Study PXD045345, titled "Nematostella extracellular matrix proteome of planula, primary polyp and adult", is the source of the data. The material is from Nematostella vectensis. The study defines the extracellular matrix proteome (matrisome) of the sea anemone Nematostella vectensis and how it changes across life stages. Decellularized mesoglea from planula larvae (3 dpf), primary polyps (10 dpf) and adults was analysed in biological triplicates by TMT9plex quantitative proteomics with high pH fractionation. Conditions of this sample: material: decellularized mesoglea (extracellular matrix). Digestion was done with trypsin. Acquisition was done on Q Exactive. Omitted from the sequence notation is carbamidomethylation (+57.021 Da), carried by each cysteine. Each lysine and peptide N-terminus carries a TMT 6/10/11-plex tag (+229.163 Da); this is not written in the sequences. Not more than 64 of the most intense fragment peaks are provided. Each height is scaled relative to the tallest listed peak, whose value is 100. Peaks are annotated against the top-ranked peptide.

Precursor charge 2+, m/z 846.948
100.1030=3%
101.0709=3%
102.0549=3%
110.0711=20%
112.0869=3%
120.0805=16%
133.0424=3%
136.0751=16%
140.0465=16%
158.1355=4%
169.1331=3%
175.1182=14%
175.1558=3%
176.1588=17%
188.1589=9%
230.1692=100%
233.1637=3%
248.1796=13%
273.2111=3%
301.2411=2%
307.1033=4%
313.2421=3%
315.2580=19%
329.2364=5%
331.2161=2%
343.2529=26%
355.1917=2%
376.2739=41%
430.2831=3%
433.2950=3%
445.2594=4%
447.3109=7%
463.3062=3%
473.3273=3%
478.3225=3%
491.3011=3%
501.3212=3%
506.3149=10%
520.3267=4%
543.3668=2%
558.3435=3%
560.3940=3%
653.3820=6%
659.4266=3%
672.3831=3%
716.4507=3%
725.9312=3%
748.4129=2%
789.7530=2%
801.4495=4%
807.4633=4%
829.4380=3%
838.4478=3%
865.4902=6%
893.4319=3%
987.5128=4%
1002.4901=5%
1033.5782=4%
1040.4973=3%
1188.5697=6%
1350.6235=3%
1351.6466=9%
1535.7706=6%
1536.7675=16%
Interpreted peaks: [(376.2739, "y1+"), (491.3011, "y2+"), (893.4319, "y6+"), (1040.4973, "y7+"), (1350.6235, "y9+"), (343.2529, "b1+"), (506.3149, "b2+"), (653.3820, "b3+"), (315.2580, "a1+"), (478.3225, "a2+"), (102.0549, "imm E"), (120.0805, "imm F"), (136.0751, "imm Y"), (230.1692, "tag ion")]
Sequence: IYFFGESEDK (99%)
Modifications: only the fixed ones; Elemental formula: C74[13C]8H119N13[15N]2O23; Theoretical neutral mass: 1691.8812 Da; Explained intensity: 50%; Cleavages seen: 6 of 9; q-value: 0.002; From protein: EF-hand domain-containing protein (NEMVEDRAFT_v1g89117, A7RPR4); Observed mass: 1691.881 Da